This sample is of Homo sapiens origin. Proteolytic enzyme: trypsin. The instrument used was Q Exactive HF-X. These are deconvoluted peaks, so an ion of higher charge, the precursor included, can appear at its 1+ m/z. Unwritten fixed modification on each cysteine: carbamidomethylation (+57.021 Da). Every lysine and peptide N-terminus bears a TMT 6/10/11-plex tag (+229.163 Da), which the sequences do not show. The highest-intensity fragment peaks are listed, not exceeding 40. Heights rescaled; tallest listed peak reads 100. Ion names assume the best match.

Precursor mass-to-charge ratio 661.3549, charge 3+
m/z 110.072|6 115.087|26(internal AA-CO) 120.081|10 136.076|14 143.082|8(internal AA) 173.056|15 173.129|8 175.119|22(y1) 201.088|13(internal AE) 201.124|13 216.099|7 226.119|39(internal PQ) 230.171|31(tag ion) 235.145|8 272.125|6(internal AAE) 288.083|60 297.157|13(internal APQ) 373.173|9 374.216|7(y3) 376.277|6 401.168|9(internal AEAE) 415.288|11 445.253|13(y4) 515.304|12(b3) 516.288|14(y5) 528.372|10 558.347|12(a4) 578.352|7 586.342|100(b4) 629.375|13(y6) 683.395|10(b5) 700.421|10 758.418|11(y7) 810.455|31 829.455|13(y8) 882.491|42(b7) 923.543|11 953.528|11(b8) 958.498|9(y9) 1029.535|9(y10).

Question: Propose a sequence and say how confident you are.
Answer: DLGAPQAAAEAELAAAQR - 0.99

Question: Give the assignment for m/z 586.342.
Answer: That's b4 at m/z 586.342, in other words the first 4 residues (DLGA), charge 1+.

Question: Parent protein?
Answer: Laminin subunit alpha-5 (LAMA5, O15230), residues 2330 to 2347.

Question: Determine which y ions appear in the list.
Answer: y1, y3, y4, y5, y6, y7, y8, y9 and y10.

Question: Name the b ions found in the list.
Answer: b3, b4, b5, b7 and b8.